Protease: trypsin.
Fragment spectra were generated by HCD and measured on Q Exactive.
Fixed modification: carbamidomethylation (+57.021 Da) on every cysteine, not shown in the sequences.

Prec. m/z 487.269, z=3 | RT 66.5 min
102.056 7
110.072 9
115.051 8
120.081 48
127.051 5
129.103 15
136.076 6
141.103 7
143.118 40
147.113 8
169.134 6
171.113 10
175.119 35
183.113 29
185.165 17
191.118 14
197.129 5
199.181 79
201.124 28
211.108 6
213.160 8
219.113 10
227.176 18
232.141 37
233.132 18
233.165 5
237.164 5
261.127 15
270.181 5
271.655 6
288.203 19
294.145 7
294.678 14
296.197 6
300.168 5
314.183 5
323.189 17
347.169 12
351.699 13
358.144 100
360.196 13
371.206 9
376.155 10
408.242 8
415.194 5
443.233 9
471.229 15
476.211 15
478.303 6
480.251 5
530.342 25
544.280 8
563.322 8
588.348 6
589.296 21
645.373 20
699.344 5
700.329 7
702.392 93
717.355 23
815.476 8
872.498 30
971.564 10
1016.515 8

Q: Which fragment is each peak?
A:
102.06: a1
143.12: int GI-CO
171.11: int GI
175.12: y1
185.17: int LV-CO
201.12: a2
211.11: b2-H2O
213.16: int LV
233.13: int M(ox)L-CO
261.13: int M(ox)L
270.18: int LVG
288.20: y2
314.18: y4-H2O 2+
323.19: y4 2+
351.70: y5 2+
358.14: b3-H2O
360.20: int VM(ox)L
376.16: b3
408.24: y6 2+
415.19: int GDK(gg)
471.23: b4-H2O
530.34: y3
645.37: y4
702.39: y5
815.48: y6
872.50: y7
971.56: y8

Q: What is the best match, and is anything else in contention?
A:
#1 EVM(ox)LVGIGDK(gg)IR (0.99)